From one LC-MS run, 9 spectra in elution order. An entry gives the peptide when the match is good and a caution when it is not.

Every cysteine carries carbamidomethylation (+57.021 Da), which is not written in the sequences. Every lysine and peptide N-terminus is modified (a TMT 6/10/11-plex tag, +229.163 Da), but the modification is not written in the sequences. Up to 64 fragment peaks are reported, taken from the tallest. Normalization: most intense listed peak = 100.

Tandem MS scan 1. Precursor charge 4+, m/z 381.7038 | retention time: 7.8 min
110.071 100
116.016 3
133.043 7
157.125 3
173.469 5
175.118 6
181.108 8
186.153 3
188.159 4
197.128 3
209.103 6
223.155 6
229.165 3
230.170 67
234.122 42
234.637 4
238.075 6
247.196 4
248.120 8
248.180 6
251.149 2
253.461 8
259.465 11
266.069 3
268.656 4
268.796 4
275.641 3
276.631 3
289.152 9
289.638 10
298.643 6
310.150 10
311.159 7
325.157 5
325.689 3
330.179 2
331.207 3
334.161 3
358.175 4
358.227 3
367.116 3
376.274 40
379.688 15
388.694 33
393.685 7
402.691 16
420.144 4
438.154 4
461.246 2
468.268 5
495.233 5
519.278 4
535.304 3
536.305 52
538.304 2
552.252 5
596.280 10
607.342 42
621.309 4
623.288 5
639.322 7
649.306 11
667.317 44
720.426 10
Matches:
  CGVEELCAK, 15%
  CGVEELACK, 15%
  anything else, 70%
These differ by one swap of neighbours.
What each peak is under the best match:
y(1) +K: 376.27
y(3) +CA: 607.34
y(4) +L: 720.43
C(cam) immonium: 133.04
whole tag: 230.17

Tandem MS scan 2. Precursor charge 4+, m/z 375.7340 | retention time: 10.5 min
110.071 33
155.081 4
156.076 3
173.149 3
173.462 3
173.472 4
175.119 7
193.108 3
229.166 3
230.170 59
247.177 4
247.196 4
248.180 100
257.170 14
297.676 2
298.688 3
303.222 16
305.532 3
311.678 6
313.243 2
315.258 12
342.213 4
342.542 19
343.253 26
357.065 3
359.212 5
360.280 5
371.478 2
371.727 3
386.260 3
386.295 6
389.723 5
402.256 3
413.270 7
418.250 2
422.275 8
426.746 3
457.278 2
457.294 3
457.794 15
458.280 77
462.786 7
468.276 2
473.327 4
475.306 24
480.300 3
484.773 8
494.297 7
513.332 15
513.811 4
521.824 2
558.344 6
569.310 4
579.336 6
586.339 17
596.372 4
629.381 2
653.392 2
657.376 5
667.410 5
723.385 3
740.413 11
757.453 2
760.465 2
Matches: unknown

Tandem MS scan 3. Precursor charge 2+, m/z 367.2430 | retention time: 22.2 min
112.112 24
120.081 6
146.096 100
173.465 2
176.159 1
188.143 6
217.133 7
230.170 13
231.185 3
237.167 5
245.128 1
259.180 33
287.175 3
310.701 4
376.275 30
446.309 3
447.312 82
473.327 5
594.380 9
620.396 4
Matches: not identified

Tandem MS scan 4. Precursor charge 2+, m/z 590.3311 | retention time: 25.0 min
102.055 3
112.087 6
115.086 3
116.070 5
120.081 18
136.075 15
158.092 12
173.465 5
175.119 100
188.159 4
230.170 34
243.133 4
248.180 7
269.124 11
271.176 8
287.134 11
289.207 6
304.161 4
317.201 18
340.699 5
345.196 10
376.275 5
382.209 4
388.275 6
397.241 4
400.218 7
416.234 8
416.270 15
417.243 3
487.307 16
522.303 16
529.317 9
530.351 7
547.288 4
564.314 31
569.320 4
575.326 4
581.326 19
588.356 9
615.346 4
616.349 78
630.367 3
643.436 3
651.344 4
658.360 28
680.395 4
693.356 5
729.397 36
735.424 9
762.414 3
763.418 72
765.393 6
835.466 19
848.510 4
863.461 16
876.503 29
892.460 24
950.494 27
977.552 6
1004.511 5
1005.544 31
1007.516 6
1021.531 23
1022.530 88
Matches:
  SVAEFLER, 95%
Modifications: only the fixed ones
Matched intensity: 58%
What each peak is:
y(1) +R: 175.12
y(2) +E: 304.16
y(3) +L: 417.24
y(4) +F: 564.31
y(5) +E: 693.36
y(7) +VA: 863.46
b(1) +S: 317.20
b(2) +V: 416.27
b(3) +A: 487.31
b(4) +E: 616.35
b(5) +F: 763.42
b(6) +L: 876.50
b(7) +E: 1005.54
y(1)-NH3: 158.09
y(2)-NH3: 287.13
y(3)-NH3: 400.22
y(4)-NH3: 547.29
a(1): 289.21
a(2): 388.28
a(4): 588.36
a(5): 735.42
a(6): 848.51
a(7): 977.55
precursor-H2O²⁺: 581.33
internal LE: 243.13
E immonium: 102.06
R-NH3 immonium: 112.09
F immonium: 120.08
whole tag: 230.17

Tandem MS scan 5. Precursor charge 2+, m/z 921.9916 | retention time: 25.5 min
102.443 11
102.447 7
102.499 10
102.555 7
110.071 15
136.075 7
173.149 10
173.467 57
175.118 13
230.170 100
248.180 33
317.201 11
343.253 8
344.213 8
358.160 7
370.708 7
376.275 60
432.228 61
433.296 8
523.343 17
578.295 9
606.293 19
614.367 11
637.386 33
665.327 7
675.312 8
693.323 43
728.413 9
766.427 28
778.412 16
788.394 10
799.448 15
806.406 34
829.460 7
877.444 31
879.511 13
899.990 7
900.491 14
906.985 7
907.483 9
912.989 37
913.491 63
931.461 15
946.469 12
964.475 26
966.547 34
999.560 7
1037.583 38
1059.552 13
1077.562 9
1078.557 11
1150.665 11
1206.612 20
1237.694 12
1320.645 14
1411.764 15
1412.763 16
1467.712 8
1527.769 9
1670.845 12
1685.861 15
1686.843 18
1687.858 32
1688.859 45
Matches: no peptide assigned

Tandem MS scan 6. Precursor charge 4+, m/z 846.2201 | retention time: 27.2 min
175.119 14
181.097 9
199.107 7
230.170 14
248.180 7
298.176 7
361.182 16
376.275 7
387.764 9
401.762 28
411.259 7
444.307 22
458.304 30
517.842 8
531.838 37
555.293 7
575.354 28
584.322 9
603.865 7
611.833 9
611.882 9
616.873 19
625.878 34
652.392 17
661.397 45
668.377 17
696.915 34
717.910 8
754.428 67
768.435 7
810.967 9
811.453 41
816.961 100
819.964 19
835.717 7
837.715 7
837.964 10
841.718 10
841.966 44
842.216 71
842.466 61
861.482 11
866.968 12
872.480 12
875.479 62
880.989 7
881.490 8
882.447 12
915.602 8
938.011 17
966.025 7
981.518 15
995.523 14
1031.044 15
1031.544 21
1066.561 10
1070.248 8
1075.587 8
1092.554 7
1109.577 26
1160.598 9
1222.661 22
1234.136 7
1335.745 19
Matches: unknown

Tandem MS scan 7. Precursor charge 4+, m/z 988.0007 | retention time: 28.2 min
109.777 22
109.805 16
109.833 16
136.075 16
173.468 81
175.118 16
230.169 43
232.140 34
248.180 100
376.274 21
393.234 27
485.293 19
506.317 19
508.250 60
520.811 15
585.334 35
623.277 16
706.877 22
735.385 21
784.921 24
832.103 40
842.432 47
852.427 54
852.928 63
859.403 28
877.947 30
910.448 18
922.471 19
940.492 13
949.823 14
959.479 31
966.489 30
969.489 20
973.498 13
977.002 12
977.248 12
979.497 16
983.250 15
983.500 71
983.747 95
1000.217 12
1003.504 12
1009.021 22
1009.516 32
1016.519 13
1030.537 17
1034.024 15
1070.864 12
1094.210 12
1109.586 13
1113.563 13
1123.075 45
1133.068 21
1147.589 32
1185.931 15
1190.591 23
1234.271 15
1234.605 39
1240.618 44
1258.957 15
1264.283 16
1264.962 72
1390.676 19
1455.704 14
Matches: unidentified

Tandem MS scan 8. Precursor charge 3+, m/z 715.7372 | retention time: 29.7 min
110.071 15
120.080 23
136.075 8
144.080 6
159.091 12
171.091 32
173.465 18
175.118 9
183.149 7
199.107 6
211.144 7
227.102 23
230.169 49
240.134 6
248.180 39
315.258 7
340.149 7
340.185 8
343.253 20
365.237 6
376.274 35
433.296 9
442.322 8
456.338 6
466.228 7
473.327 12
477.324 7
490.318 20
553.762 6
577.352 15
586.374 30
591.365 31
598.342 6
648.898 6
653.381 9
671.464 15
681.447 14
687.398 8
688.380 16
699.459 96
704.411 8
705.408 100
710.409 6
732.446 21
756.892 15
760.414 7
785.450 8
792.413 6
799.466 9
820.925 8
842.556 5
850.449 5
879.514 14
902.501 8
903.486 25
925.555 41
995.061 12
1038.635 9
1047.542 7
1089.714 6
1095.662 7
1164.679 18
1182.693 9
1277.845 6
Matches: no confident match

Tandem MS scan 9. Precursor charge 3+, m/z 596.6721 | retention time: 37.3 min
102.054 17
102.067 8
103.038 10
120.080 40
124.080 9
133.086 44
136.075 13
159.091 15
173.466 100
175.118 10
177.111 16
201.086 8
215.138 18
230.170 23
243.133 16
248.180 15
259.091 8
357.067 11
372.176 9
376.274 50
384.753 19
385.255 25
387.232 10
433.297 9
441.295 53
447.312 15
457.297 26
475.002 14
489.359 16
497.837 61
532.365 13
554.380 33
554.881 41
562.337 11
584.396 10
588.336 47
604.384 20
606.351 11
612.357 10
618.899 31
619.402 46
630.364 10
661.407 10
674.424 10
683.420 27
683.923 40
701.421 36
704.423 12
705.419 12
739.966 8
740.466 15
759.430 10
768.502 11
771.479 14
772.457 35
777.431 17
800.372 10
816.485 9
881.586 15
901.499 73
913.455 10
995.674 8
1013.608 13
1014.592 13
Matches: unidentified

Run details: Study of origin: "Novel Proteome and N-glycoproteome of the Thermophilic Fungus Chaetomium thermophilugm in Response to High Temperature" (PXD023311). Taxon: Thermochaetoides thermophila. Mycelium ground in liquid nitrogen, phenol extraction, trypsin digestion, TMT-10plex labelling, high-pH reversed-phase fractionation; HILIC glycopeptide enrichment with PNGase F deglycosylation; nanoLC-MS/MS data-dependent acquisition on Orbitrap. Sample details: strain: CGMCC 3.17990; material: mycelium; medium: CCM medium; time: 3 days growth; temperature: 30, 50 and 55 °C mixed in one TMT set; fraction: 18. Digested with trypsin. Fragment spectra were generated by HCD and measured on Q Exactive Plus.